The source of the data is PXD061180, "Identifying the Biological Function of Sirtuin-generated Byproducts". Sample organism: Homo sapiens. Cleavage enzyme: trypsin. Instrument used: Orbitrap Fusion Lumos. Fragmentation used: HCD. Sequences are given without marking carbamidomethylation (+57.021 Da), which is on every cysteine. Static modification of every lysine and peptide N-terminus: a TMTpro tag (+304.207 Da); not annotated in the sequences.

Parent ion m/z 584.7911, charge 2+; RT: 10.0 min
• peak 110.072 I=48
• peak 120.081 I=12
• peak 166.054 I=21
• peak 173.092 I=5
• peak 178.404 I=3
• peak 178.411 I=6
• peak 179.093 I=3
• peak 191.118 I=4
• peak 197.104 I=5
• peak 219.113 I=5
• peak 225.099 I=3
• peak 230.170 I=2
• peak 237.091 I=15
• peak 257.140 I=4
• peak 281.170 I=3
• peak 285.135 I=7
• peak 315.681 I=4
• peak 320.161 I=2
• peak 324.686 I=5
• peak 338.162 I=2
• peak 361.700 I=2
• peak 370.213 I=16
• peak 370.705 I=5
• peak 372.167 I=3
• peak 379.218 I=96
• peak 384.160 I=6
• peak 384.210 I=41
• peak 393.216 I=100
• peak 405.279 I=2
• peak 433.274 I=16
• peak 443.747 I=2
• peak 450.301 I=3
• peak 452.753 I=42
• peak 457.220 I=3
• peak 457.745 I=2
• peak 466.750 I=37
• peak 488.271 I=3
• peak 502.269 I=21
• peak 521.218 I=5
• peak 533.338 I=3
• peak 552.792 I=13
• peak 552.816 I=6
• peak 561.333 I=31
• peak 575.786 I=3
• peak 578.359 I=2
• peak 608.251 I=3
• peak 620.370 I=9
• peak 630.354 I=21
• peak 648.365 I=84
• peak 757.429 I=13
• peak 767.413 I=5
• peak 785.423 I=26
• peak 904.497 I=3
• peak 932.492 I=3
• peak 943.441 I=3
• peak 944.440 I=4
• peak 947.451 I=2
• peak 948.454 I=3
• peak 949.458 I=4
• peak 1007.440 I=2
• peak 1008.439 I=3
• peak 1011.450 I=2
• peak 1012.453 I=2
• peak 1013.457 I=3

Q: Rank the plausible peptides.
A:
  QQSHFAM[Oxidation] [99%]

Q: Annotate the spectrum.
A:
110.072 → immonium H
120.081 → immonium F
166.054 → y1
173.092 → y2-CH4SO
191.118 → int FA-CO
197.104 → int SH-CO
219.113 → int FA
225.099 → int SH
237.091 → y2
257.140 → int HF-CO
285.135 → int HF
320.161 → y3-CH4SO
372.167 → int SHF
384.160 → y3
384.210 → b4-H2O 2+
393.216 → b4 2+
405.279 → a1
433.274 → b1
457.220 → y4-CH4SO
457.745 → b5-H2O 2+
466.750 → b5 2+
502.269 → b6 2+
521.218 → y4
533.338 → a2
552.792 → prec-CH4SO 2+
561.333 → b2
575.786 → prec-H2O 2+
608.251 → y5
620.370 → a3
630.354 → b3-H2O
648.365 → b3
757.429 → a4
767.413 → b4-H2O
785.423 → b4
904.497 → a5
932.492 → b5

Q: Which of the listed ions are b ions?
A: b1, b2, b3, b4, b5 and b6.

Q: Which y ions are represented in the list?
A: y1, y2, y3, y4 and y5.

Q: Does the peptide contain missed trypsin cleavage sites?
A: None.